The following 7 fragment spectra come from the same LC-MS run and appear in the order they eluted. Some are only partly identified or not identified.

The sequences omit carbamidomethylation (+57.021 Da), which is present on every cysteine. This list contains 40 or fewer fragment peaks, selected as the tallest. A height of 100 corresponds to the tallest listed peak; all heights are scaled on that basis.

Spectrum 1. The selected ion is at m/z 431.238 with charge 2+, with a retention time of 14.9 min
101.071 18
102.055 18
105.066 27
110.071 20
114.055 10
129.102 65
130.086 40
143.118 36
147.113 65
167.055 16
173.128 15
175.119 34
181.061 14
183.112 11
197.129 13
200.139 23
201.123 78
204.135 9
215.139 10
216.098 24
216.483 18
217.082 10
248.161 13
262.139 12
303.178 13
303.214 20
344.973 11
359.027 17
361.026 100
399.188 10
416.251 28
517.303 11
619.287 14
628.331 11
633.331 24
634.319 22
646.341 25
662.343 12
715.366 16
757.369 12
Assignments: no assignments
Hits: unassigned
Measured neutral mass: 860.461 Da

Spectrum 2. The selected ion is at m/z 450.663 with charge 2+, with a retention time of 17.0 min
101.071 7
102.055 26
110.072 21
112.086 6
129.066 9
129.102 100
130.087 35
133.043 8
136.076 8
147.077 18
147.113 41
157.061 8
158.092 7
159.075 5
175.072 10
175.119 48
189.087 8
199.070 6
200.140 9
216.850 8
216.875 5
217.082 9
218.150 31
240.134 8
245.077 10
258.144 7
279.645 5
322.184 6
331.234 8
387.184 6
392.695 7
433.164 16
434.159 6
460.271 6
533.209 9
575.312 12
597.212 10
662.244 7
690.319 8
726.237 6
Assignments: no assignments
Hits: no reliable match
Measured neutral mass: 899.311 Da

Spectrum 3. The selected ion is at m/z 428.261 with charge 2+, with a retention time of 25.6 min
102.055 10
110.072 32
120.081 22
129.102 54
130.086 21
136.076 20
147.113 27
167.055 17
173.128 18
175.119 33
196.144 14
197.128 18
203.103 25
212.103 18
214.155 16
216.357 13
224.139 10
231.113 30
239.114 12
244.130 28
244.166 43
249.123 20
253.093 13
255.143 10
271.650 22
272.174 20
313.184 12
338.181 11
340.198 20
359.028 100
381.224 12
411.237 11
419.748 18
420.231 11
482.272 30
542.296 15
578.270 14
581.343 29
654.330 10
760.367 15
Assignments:
y1 175.119
y2 272.174
y2-NH3 255.143
precursor-NH3(2+) 419.748
Hits:
  RAVLGSPR (confidence 0.40)
Measured neutral mass: 854.507 Da

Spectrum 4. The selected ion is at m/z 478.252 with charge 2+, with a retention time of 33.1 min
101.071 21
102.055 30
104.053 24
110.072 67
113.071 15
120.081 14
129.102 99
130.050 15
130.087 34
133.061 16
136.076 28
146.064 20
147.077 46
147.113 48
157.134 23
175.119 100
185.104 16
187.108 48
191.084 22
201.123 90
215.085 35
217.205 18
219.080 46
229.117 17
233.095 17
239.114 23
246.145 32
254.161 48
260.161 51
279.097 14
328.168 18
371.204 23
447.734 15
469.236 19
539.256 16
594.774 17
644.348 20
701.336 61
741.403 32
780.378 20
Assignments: no assignments
Hits: none found
Measured neutral mass: 954.489 Da

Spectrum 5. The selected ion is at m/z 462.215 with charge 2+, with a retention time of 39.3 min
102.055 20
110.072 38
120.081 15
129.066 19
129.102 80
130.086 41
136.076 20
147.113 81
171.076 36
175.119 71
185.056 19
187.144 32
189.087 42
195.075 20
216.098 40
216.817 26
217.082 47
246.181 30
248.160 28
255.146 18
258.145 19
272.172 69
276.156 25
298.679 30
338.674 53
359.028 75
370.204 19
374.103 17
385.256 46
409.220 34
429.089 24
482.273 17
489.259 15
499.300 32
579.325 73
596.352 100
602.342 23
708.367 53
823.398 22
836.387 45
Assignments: no assignments
Hits: unassigned
Measured neutral mass: 922.415 Da

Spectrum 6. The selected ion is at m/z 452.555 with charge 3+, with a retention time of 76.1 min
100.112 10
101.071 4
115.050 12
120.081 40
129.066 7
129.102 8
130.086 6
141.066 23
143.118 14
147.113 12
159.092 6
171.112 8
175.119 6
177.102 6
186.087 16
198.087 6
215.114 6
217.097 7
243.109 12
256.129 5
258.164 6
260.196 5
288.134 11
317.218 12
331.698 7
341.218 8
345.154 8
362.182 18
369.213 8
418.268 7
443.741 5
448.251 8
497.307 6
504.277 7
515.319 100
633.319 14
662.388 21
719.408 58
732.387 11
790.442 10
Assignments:
y1 175.119
y4 448.251
imm(W) 159.092
Hits:
  NHNENWLSVSR (confidence 0.25)
Measured neutral mass: 1354.643 Da
Likely co-fragmented peptide: GGAGFPTGLK/2 at m/z 452.75, with b2 115.050, y1 147.113, b3 186.087, b4 243.109, y2 260.196, y3 317.218, y4 418.268, y5 515.319, y6 662.388, y7 719.408, y8 790.442

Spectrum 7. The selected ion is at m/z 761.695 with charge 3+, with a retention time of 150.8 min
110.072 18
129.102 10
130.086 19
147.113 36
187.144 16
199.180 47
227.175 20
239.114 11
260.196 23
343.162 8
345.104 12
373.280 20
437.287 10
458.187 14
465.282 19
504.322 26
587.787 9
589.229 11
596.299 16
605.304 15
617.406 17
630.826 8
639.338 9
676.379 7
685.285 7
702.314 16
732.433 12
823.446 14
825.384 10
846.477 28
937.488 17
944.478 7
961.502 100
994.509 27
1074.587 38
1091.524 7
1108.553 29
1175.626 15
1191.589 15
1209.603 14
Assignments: no assignments
Hits: no confident match
Measured neutral mass: 2282.063 Da
Several fragments fit a peptide of similar m/z: IITHPNFNGNTLDNDIMLIK/3 at m/z 761.73, with y1 147.113, b2 227.175, y2 260.196, y3 373.280, b4 465.282, y4 504.322, y5 617.406, b6 676.379, y6 732.433, b7 823.446, y7 846.477, b8 937.488, y8 961.502, b9 994.509, y9 1074.587, b10 1108.553, b11 1209.603

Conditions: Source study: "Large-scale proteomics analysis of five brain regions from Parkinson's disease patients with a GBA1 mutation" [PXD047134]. The sample material stems from Homo sapiens. Non-targeted proteomics of post-mortem brain tissue from Parkinson's disease patients with a GBA1 mutation, idiopathic Parkinson's disease patients and matched controls. The study asks how protein levels and pathways differ between these groups across five brain regions. Conditions of this sample: material: brain tissue; clinical group: idiopathic Parkinson's disease. Protein cleavage by trypsin. Which instrument and fragmentation? Q Exactive HF and HCD.